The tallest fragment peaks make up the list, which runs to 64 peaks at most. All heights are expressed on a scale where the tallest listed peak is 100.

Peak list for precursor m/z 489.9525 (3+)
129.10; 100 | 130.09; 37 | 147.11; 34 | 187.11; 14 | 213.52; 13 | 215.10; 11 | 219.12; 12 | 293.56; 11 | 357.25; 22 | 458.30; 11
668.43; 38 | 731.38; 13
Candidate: VDKAEKEPLTPIK 90%
Modified residues: none
Formula: C66H114N16O21
Monoisotopic mass: 1466.8344 Da
Mass error: +0.8 ppm
Intensity explained: 85%
Bond coverage: 5 of 12
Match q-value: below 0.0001
Precursor neutral mass: 1466.836 Da
Fragment assignments: y1-H2O at 129.10 | y1-NH3 at 130.09 | y1 at 147.11 | a2 at 187.11 | b2 at 215.10 | y3 at 357.25 | y4 at 458.30 | y6 at 668.43

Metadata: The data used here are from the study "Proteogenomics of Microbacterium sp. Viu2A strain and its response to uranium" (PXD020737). The sample material stems from Microbacterium sp. Experimental condition: strain: Viu2A. Enzyme used for proteolysis: trypsin. Instrument: Q Exactive HF.